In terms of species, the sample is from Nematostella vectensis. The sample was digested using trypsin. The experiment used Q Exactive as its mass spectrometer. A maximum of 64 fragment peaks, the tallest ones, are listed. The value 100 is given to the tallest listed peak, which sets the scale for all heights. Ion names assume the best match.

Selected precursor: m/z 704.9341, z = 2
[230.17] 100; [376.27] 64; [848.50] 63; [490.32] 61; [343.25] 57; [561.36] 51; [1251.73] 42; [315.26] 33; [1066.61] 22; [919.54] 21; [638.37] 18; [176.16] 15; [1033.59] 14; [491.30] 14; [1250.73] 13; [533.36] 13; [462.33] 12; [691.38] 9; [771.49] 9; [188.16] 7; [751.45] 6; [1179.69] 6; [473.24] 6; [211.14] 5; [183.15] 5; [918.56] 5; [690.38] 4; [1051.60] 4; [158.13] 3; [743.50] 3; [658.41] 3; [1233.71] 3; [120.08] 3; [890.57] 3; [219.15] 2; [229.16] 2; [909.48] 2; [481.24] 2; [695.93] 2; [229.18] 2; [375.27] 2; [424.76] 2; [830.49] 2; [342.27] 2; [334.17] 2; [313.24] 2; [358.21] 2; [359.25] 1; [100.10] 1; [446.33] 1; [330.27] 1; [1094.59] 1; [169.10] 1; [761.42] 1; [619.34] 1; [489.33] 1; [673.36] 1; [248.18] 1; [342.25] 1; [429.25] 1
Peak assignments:
mz,ion
376.27,y1 +K(+229.16)
491.30,y2 +D
638.37,y3 +F
751.45,y4 +L
848.50,y5 +P
424.76,y5²⁺
919.54,y6 +A
1066.61,y7 +F
343.25,b1 +(+229.16)-L
490.32,b2 +F
561.36,b3 +A
658.41,b4 +P
771.49,b5 +L
918.56,b6 +F
1033.59,b7 +D
359.25,y1-NH3
830.49,y5-H2O
315.26,a1
462.33,a2
533.36,a3
743.50,a5
890.57,a6
695.93,precursor-H2O²⁺
169.10,int. AP
183.15,int. PL-CO
211.14,int. PL
358.21,int. PLF
429.25,int. FAPL
473.24,int. PLFD
120.08,immonium F
230.17,intact tag
Suggested sequence: (+229.16)-LFAPLFDK(+229.16)
Match confidence: firm, 99%
Alternatives: none found
Modified residues: a TMT 6/10/11-plex tag on the N-terminus and a TMT 6/10/11-plex tag on K8
Monoisotopic mass: 1407.8532 Da
Bonds covered: 7 of 7
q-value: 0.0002
Order not shown by the fragments: none